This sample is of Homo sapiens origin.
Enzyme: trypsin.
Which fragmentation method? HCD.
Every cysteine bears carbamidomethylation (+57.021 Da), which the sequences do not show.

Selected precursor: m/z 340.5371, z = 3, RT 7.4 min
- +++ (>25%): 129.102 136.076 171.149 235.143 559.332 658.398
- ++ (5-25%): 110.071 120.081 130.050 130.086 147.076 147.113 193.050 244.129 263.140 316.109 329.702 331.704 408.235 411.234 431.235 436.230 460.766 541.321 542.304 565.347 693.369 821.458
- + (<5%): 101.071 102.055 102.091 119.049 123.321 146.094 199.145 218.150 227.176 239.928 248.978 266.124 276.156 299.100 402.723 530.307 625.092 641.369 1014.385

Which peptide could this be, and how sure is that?
VVYVARNAK (0.99)

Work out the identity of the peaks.
147.113: y1, 218.150: y2, 559.332: y5, 658.398: y6, 329.702: y6++, 821.458: y7, 411.234: y7++, 460.766: y8++, 199.145: b2, 129.102: y1-H2O, 130.086: y1-NH3, 542.304: y5-NH3, 641.369: y6-NH3, 402.723: y7-NH3++, 171.149: a2, 235.143: internal-VY-CO, 263.140: internal-VY, 136.076: immonium Y

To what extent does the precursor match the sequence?
We calculate m/z 340.5381, so the error is -2.8 ppm.